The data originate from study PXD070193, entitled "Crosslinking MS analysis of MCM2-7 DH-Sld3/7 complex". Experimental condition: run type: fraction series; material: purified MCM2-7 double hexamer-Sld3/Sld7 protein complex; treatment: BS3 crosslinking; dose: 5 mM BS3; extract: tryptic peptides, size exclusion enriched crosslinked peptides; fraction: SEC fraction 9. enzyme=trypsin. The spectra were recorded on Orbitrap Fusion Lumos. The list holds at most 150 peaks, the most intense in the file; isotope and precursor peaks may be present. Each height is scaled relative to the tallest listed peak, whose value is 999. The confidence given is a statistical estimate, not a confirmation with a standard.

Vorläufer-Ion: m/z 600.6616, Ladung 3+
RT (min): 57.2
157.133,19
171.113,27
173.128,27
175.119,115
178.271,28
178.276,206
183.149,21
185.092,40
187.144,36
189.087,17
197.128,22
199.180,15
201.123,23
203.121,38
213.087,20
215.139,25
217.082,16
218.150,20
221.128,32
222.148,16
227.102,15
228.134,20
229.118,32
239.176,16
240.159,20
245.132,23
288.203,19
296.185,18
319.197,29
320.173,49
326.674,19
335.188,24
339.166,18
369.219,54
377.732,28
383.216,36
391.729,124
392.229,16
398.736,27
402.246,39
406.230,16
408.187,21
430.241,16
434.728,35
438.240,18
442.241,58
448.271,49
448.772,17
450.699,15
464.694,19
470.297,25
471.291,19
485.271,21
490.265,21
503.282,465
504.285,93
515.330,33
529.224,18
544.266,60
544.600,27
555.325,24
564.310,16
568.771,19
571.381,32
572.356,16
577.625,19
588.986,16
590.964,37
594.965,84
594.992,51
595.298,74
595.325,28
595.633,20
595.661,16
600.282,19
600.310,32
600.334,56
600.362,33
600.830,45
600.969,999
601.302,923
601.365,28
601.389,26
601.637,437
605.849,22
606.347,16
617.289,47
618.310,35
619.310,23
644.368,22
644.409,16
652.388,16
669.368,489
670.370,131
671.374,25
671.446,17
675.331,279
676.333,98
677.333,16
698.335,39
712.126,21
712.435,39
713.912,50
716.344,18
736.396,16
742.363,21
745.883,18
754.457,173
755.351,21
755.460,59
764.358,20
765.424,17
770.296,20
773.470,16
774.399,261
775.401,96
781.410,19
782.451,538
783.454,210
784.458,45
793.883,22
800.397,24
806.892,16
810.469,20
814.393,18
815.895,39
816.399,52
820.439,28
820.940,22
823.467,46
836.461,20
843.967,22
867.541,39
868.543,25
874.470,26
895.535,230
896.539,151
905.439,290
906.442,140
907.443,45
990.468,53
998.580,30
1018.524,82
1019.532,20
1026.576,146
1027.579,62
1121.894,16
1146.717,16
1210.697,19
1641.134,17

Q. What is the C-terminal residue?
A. Lysine, written K.

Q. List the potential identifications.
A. LRGDINILMVGDPSTAK
Estimated probability: 99%
Alternative assignments: nothing close

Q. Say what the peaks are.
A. 782.451 b7 | 669.368 b6 | 503.282 y5 | 905.439 y9 | 675.331 y7 | 774.399 y8 | 895.535 b8 | 783.454 b7 isotope | 754.457 a7 | 896.539 b8 isotope | 1026.576 b9 | 906.442 y9 isotope | 670.370 b6 isotope | 391.729 b7 2+ | 676.333 y7 isotope | 775.401 y8 isotope | 504.285 y5 isotope | 1018.524 y10 | 1027.579 b9 isotope | 755.460 a7 isotope | 442.241 b4 | 448.271 b8 2+ | 784.458 b7 2nd isotope | 907.443 y9 2nd isotope | 185.092 internal PS | 867.541 a8 | 383.216 b7-NH3 2+ | 618.310 y6 | 229.118 internal DI | 998.580 a9 | 319.197 y3 | 868.543 a8 isotope | 671.374 b6 2nd isotope | 335.188 b6 2+ | 555.325 b5 | 619.310 y6 isotope | 245.132 internal LM | 201.123 y2-NH3 | 485.271 y5-H2O | 228.134 internal IN | 213.087 internal DP | 1019.532 y10 isotope | 218.150 y2 | 326.674 b6-NH3 2+ | 189.087 internal ST | 448.772 b8 2+ isotope | 765.424 b7-NH3 | 406.230 y4 | 392.229 b7 2+ isotope | 677.333 y7 2nd isotope

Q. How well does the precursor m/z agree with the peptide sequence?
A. That is an error of +1.0 ppm, since the calculated m/z is 600.6610.